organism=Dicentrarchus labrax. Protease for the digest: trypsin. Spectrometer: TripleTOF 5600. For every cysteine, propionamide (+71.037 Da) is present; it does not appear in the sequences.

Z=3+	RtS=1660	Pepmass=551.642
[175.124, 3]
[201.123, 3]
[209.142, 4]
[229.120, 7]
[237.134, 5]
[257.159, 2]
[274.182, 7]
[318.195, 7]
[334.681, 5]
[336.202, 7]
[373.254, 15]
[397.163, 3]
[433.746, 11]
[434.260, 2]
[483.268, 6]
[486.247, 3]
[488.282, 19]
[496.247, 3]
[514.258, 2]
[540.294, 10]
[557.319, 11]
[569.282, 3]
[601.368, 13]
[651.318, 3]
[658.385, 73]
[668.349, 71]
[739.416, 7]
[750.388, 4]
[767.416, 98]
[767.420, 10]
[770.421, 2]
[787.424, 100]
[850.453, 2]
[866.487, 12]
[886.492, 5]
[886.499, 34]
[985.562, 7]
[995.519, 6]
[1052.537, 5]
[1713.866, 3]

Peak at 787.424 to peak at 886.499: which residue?
Taking the difference yields 99.075, in agreement with valine (V), residue mass 99.068.

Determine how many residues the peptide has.
Residue count: 15.

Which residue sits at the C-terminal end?
Arginine, written R.

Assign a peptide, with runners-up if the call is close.
HVVFGQVVEGLDVVR, very high

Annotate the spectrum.
int. VE-CO	201.123
a2	209.142
int. VE	229.120
b2	237.134
y2-NH3	257.159
y2	274.182
b3-H2O	318.195
b6(2+)	334.681
b3	336.202
y3	373.254
b8(2+)	433.746
b4	483.268
y4	488.282
b5	540.294
y10(2+)	557.319
y5	601.368
b6-NH3	651.318
y6	658.385
b6	668.349
b7-NH3	750.388
b7	767.420
y7	787.424
b8	866.487
y8	886.499
y9	985.562
b9	995.519
b10	1052.537

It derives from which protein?
Peptidyl-prolyl cis-trans isomerase (ppiaa, A0A8P4GLS2), residues 126 to 140.

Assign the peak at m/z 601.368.
The peak at m/z 601.368 belongs to y5, i.e. the last 5 residues (LDVVR), charge 1+.